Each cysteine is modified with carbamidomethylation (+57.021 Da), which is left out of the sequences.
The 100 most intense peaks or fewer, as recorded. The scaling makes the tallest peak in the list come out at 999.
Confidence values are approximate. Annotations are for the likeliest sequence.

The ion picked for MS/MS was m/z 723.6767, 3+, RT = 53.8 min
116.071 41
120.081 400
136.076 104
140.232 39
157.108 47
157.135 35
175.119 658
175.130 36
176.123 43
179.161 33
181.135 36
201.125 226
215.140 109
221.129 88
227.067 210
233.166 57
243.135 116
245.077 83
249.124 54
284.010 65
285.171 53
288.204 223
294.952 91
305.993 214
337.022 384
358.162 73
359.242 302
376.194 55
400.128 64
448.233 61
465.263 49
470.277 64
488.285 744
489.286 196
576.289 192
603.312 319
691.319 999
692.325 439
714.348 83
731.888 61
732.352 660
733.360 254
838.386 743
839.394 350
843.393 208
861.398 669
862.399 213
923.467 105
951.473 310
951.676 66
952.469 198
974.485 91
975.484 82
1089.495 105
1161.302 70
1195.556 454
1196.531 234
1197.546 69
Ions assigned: 175.119 -> y1 +R, 288.204 -> y2 +I, 359.242 -> y3 +A, 488.285 -> y4 +E, 603.312 -> y5 +D, 732.352 -> y6 +E, 861.398 -> y7 +E, 974.485 -> y8 +L, 285.171 -> b2 +RQ, 448.233 -> b3 +Y, 576.289 -> b4 +Q, 691.319 -> b5 +D, 838.386 -> b6 +F, 951.473 -> b7 +L, 1195.556 -> b9 +ED, 157.108 -> y1-H2O, 470.277 -> y4-H2O, 714.348 -> y6-H2O, 843.393 -> y7-H2O, 215.140 -> internal LE-CO, 227.067 -> internal ED-H2O, 243.135 -> internal LE, 245.077 -> internal ED, 358.162 -> internal LED, 120.081 -> immonium F, 136.076 -> immonium Y, 176.123 -> y1 isotope, 489.286 -> y4 isotope, 692.325 -> b5 isotope, 733.360 -> y6 isotope, 839.394 -> b6 isotope, 862.399 -> y7 isotope, 952.469 -> b7 isotope, 975.484 -> y8 isotope
Candidate peptides:
1. RQYQDFLEDLEEDEAIR (very strong, 99%)
Modified residues: none | Calculated monoisotopic mass: 2168.0022 Da | From protein: 60S ribosomal export protein NMD3 (NMD3, Q96D46) | Residues: 437-453 | Protein's organism: Homo sapiens | Neutral mass: 2168.008 Da | Residues the ladder does not order: R1-Q2, E8-D9

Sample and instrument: In terms of species, the sample is from Homo sapiens. Tandem mass spectra were obtained by HCD.